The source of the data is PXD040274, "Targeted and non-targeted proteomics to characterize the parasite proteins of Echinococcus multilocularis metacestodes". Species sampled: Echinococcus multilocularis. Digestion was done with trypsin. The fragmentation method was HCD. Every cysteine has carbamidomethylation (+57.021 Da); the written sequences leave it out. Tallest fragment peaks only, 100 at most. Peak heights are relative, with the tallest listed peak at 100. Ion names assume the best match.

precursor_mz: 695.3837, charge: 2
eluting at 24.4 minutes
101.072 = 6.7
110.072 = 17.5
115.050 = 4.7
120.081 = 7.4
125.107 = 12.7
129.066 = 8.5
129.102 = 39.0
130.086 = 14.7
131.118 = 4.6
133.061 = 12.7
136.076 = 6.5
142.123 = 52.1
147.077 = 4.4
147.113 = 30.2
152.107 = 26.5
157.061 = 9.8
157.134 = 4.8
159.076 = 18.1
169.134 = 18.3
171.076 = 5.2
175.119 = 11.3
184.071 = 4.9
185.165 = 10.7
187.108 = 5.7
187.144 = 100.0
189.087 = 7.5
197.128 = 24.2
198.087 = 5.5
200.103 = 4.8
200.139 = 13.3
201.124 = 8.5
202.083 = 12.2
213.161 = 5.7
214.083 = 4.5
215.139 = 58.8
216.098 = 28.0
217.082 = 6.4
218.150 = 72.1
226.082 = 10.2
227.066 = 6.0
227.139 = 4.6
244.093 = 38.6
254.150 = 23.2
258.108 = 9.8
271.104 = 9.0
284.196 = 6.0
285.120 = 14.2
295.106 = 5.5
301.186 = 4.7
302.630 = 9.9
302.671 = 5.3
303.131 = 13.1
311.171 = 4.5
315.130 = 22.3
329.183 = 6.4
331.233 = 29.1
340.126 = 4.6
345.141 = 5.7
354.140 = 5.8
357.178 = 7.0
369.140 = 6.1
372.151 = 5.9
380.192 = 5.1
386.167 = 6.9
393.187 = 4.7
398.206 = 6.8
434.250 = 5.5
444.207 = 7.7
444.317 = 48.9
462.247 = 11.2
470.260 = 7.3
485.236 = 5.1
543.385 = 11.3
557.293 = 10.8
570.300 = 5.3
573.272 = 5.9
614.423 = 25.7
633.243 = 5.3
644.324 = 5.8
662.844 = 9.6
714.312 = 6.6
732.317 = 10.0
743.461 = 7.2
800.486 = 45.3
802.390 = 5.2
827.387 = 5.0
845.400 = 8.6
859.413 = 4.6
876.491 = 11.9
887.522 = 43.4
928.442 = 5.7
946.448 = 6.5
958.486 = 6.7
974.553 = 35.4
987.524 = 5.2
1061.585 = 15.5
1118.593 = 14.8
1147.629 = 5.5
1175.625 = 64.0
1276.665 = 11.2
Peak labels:
a2: 187.144
y2: 218.150
y13: 1175.625
b2: 215.139
y4: 444.317
y8: 800.486
y9: 887.522
y1-H2O: 129.102
y10: 974.553
y1: 147.113
y3: 331.233
int. TGG: 216.098
y6: 614.423
b2-H2O: 197.128
b3-H2O: 254.150
int. TG: 159.076
y11: 1061.585
y1-NH3: 130.086
y2-H2O: 200.139
int. TGGS: 303.131
int. GGS: 202.083
y5: 543.385
y14: 1276.665
int. VL-CO: 185.165
int. GEA: 258.108
y2-NH3: 201.124
y7: 743.461
int. GEAV: 357.178
b5-H2O: 398.206
b11: 946.448
b4: 329.183
int. AVL: 284.196
int. SGEA: 345.141
b11-H2O: 928.442
int. VL: 213.161
int. TGG-H2O: 198.087
b6-H2O: 485.236
int. GGS-H2O: 184.071
a4: 301.186
int. GG: 115.050
b4-H2O: 311.171
Possible identities: {"LTGGSSSGEAVLIAK": 0.99}
Mods: none | Molecular formula: C59H104N16O22 | Theoretical neutral mass: 1388.7511 Da | Precursor mass error: +1.2 ppm | Intensity explained: 61% | Cleavages seen: 13 of 14 | Taxon: Echinococcus multilocularis | Neutral mass: 1388.753 Da